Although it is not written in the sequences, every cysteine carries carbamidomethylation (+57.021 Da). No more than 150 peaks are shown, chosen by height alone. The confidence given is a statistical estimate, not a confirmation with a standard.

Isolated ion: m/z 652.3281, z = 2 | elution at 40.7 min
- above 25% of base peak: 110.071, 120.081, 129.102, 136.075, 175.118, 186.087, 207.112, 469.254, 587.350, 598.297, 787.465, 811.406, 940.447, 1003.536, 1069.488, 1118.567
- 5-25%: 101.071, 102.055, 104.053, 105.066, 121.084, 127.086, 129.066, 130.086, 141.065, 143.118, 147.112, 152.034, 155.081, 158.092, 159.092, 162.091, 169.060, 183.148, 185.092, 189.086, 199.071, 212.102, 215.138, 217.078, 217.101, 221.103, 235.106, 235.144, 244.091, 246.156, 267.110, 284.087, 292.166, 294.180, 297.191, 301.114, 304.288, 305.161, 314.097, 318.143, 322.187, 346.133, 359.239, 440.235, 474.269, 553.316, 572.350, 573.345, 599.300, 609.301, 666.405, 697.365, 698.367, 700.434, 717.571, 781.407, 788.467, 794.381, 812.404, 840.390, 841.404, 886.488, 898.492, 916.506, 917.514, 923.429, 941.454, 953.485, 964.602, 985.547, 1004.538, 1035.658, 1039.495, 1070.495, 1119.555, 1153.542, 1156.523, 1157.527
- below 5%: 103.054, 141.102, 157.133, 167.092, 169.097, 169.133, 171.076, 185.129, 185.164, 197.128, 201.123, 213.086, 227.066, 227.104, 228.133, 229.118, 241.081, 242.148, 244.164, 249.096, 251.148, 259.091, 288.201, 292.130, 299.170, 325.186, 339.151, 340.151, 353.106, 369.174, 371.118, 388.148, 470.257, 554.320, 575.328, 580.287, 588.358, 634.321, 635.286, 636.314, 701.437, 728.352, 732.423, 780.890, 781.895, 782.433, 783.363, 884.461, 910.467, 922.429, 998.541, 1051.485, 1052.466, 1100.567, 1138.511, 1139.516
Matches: {"GQDSESIIDALR": 0.99}
Theoretical neutral mass: 1302.6416 Da | Mass error: +0.1 ppm | Matched intensity: 28% | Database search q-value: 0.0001 | Organism: Toxoplasma gondii | Observed mass: 1302.642 Da | Stretches of unproven order: G1-Q2
Matched peaks: 101.071: imm(Q); 102.055: imm(E); 158.092: a2; 169.060: b2-17; 175.118: y1; 186.087: b2; 284.087: b3-17; 288.201: y2; 301.114: b3; 359.239: y3; 371.118: b4-17; 388.148: b4; 474.269: y4; 587.350: y5; 588.358: y5 iso1; 700.434: y6; 701.437: y6 iso1; 787.465: y7; 788.467: y7 iso1; 898.492: y8-18; 916.506: y8; 917.514: y8 iso1; 1003.536: y9; 1004.538: y9 iso1; 1118.567: y10
Likely co-fragmented peptide: FSEENVEFFR, charge 2, m/z 652.30; its peaks: 235.106: b2; 322.187: y2; 469.254: y3; 598.297: y4; 697.365: y5; 811.406: y6; 940.447: y7; 1069.488: y8; 1156.523: y9

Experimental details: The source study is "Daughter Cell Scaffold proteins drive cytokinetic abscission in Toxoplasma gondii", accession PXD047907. The origin of the sample is Toxoplasma gondii GT1. Sample conditions: material: tachyzoites. The proteins had been digested by trypsin. The instrument used was Q Exactive.